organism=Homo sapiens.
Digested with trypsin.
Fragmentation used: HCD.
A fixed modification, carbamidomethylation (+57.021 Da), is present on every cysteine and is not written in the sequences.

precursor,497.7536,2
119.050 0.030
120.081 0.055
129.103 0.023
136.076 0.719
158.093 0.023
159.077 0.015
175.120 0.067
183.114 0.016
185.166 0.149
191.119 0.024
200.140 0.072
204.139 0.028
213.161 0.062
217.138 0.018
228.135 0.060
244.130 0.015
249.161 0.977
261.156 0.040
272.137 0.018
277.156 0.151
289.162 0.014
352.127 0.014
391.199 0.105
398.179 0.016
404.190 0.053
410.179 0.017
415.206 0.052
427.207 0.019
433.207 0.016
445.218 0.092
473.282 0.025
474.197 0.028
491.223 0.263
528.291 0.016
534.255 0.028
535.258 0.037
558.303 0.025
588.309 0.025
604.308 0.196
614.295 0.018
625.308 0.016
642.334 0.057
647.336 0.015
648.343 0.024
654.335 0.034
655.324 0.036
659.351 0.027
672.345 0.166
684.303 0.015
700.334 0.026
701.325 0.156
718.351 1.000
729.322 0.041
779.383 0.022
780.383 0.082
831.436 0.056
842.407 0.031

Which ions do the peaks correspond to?
mz,ion
175.120,y(1) +R
289.162,y(2) +N
404.190,y(3) +N[Deamidated]
491.223,y(4) +S
604.308,y(5) +L
718.351,y(6) +N
831.436,y(7) +L
277.156,b(2) +YL
391.199,b(3) +N
158.093,y(1)-NH3
272.137,y(2)-NH3
474.197,y(4)-NH3
700.334,y(6)-H2O
701.325,y(6)-NH3
249.161,a(2)
200.140,int LN-CO
228.135,int LN
136.076,immonium Y

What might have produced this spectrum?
{"YLNLSN[Deamidated]NR": "highly likely", "YLNLSNN[Deamidated]R": "less likely"}
The fragments leave the site open.

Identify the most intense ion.
The peak at m/z 718.351 is y(6): the last 6 residues (NLSNNR), charge 1+.

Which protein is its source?
Leucine-rich repeats and immunoglobulin-like domains protein 2 (LRIG2, O94898), residues 171 to 178.

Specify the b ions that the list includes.
b2 and b3.

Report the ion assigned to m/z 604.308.
The annotation at m/z 604.308 is y(5), which stands for the last 5 residues (LSNNR), charge 1+.